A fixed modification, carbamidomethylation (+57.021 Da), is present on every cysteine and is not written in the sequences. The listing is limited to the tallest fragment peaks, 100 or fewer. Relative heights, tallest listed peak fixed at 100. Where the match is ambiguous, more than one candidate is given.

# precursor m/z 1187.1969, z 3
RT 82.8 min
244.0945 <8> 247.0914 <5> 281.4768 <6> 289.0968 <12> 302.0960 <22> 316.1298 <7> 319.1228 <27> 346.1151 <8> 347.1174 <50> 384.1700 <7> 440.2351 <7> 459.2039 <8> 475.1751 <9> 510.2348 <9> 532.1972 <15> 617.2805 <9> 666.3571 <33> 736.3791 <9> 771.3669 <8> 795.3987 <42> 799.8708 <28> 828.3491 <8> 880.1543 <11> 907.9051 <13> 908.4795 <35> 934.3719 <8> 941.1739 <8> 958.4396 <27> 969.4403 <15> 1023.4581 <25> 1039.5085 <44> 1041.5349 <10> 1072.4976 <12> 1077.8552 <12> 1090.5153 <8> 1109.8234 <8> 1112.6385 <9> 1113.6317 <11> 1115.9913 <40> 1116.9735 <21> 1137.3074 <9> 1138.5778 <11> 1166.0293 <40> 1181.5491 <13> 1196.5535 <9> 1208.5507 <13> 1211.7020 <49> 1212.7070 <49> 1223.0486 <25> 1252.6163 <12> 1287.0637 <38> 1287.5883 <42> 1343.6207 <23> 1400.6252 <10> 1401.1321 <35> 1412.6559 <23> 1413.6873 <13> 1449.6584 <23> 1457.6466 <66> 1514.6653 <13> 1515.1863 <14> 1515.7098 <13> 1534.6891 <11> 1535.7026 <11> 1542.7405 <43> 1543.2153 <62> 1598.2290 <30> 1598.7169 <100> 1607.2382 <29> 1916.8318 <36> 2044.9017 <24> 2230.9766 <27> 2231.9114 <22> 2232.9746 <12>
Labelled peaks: {"244.0945": "internal QD", "289.0968": "internal CQ", "316.1298": "internal WE", "319.1228": "a2", "346.1151": "internal CQG", "347.1174": "b2", "459.2039": "internal CQGI", "475.1751": "b3", "532.1972": "b4", "666.3571": "y5", "771.3669": "y12++", "795.3987": "y6", "799.8708": "y13++", "907.9051": "y15++", "908.4795": "y7", "958.4396": "y16++", "969.4403": "b8-NH3", "1039.5085": "y8", "1115.9913": "y18++", "1138.5778": "y9", "1223.0486": "y20++", "1252.6163": "y10", "1287.0637": "y21++", "1343.6207": "y22++", "1400.6252": "y23++", "1401.1321": "y23++ isotope", "1412.6559": "y11", "1457.6466": "y24++", "1514.6653": "b12", "1598.2290": "y27-NH3++", "1598.7169": "y13", "2044.9017": "y17", "2230.9766": "y18"}
ID: WCQGINNLQDVWETSEGECNVMLESRFEK as its M+1 isotope, probability 85%
Matched intensity: 54%; Taxon: Homo sapiens; Neutral mass: 3558.569 Da (M+1 peak)

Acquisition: Species sampled: Homo sapiens. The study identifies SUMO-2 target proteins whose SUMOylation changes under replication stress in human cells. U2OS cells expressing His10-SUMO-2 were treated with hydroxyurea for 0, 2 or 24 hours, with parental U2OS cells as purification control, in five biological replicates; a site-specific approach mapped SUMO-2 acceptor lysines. The sample: strain: U2OS; treatment: hydroxyurea; time: 24 h; extract: His10-SUMO-2 conjugate purification (denaturing). Proteins were digested with trypsin. The spectra were recorded with HCD fragmentation.